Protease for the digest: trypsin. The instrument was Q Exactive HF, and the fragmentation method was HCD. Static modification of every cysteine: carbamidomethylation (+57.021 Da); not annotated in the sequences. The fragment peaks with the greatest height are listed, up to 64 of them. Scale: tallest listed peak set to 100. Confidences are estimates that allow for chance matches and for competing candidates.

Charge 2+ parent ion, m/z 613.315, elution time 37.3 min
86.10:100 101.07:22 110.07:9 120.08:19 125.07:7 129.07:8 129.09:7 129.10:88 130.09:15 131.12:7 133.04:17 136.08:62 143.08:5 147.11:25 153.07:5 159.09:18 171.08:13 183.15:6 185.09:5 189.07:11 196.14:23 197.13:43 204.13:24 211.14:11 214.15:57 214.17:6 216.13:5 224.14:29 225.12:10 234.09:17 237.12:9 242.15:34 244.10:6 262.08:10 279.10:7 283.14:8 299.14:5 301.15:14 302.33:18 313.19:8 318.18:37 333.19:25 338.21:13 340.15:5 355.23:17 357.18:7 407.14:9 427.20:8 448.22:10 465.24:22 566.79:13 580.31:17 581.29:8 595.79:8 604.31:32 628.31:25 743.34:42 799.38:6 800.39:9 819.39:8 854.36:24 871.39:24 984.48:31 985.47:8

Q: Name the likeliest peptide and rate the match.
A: QLLQDYFNGK (99%)

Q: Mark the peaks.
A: Imm-L/I at 86.10, a1 at 101.07, Imm-F at 120.08, y1-H2O at 129.10, y1-NH3 at 130.09, Imm-Y at 136.08, y1 at 147.11, y2 at 204.13, a2 at 214.15, b2-H2O at 224.14, b2-NH3 at 225.12, b2 at 242.15, int DY at 279.10, y3-NH3 at 301.15, y3 at 318.18, b3-NH3 at 338.21, b3 at 355.23, int LQD at 357.18, y7-H2O(2+) at 427.20, y4-NH3 at 448.22, y4 at 465.24, b5-H2O at 580.31, b5-NH3 at 581.29, precursor-H2O(2+) at 604.31, y5 at 628.31, y6 at 743.34, y7-NH3 at 854.36, y7 at 871.39, y8 at 984.48

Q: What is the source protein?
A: Bip/Heat shock protein 70 / Zinc finger/ C3HC4 type (QR46_0237, A0A132P0C8), residues 394 to 403.

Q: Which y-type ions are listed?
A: y1, y2, y3, y4, y5, y6, y7 and y8.